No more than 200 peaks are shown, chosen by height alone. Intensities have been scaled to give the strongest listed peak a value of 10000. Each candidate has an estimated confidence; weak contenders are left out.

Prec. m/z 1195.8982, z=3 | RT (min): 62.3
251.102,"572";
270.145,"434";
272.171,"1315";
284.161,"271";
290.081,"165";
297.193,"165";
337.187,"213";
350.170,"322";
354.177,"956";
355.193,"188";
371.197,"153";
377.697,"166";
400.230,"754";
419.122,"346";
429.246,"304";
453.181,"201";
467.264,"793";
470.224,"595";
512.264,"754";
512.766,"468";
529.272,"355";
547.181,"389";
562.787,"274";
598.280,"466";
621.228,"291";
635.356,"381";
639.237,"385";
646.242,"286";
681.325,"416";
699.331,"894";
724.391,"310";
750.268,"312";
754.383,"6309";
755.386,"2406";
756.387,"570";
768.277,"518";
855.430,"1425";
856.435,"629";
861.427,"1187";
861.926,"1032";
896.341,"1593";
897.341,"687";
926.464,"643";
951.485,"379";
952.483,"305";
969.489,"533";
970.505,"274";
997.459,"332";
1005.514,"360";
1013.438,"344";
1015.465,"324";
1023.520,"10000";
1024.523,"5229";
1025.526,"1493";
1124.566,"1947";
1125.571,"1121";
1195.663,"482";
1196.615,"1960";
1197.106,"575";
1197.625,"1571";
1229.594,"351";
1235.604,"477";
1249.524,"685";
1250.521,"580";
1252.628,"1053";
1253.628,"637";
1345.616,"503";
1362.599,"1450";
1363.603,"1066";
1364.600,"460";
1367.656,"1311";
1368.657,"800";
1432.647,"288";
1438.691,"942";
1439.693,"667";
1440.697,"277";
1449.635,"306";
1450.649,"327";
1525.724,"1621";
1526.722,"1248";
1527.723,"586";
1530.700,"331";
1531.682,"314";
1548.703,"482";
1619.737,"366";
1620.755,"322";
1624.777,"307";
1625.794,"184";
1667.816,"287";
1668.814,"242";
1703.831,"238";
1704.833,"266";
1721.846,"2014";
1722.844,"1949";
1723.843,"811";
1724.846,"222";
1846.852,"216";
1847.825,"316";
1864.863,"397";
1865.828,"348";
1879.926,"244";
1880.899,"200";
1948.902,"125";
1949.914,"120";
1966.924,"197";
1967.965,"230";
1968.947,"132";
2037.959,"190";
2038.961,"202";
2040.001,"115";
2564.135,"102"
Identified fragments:
* 272.171 = y2 +PR
* 400.230 = y3 +Q
* 529.272 = y4 +E
* 754.383 = y6 +PQ
* 377.697 = y6^2
* 855.430 = y7 +T
* 926.464 = y8 +A
* 1023.520 = y9 +P
* 512.264 = y9^2
* 1124.566 = y10 +T
* 562.787 = y10^2
* 1252.628 = y11 +Q
* 1367.656 = y12 +D
* 1438.691 = y13 +A
* 1525.724 = y14 +S
* 1624.777 = y15 +V
* 1721.846 = y16 +P
* 861.427 = y16^2
* 1879.926 = y18 +GT
* 1966.924 = y19 +S
* 2037.959 = y20 +A
* 251.102 = b2 +SY
* 350.170 = b3 +V
* 453.181 = b4 +C
* 639.237 = b6 +GE
* 768.277 = b7 +E
* 896.341 = b8 +Q
* 1249.524 = b11 +PQQ
* 1362.599 = b12 +I
* 1449.635 = b13 +S
* 1548.703 = b14 +V
* 1619.737 = b15 +A
* 1005.514 = y9-H2O
* 1235.604 = y11-NH3
* 1703.831 = y16-H2O
* 621.228 = b6-H2O
* 750.268 = b7-H2O
* 1530.700 = b14-H2O
* 1531.682 = b14-NH3
* 1847.825 = b18-NH3
* 270.145 = int TPA
* 284.161 = int PVS
* 290.081 = int CGE
* 354.177 = int QPQ
* 419.122 = int CGEE
* 467.264 = int PQQI
* 470.224 = int PVSAD
* 598.280 = int PVSADQ
* 512.766 = y9^2+i
* 755.386 = y6+i
* 756.387 = y6+2i
* 856.435 = y7+i
* 861.926 = y16^2+i
* 897.341 = b8+i
* 1024.523 = y9+i
* 1025.526 = y9+2i
* 1125.571 = y10+i
* 1250.521 = b11+i
* 1253.628 = y11+i
* 1363.603 = b12+i
* 1364.600 = b12+2i
* 1368.657 = y12+i
* 1439.693 = y13+i
* 1440.697 = y13+2i
* 1450.649 = b13+i
* 1526.722 = y14+i
* 1527.723 = y14+2i
* 1625.794 = y15+i
* 1704.833 = y16-H2O+i
* 1722.844 = y16+i
* 1723.843 = y16+2i
* 1724.846 = y16+3i
* 2038.961 = y20+i
Top hit: SYVCGEEQPQQISVASGTPVSADQTPATPQEQPR, probability 0.99
Formula: C150H237N43O57S | Theoretical neutral mass: 3584.6689 Da | Matched intensity: 83% | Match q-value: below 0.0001 | Protein: Nuclear receptor subfamily 0 group B member 1 (Nr0b1, Q61066) | Species: Mus musculus | Neutral mass: 3584.673 Da

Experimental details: organism=Mus musculus. Peptides were produced with trypsin as the protease. The spectra come from Q Exactive HF-X, and fragmentation was by HCD.